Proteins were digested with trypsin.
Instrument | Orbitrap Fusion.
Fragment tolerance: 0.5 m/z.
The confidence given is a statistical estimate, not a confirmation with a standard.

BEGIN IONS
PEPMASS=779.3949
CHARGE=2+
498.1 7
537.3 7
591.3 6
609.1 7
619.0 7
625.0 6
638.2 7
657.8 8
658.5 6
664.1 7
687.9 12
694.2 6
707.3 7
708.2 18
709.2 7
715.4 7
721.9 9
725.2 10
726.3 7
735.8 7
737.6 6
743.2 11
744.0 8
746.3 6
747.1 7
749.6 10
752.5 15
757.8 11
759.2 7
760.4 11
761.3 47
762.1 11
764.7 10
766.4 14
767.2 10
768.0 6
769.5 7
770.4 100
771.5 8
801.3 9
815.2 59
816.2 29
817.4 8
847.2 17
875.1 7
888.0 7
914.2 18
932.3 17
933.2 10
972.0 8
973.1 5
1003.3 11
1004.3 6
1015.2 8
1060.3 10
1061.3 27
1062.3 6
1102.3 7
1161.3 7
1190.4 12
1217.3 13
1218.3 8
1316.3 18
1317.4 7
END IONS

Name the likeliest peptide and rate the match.
- QIVDSTVPVEDMPK [99%]

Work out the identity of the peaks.
770.4 = prec-H2O 2+, 815.2 = y7, 816.2 = y7 isotope, 914.2 = y8, 1316.3 = y12, 1217.3 = y11, 743.2 = b7, 725.2 = b7-H2O, 1218.3 = y11 isotope, 1015.2 = y9, 609.1 = y11 2+, 1317.4 = y12 isotope, 619.0 = y5

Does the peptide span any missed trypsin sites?
No.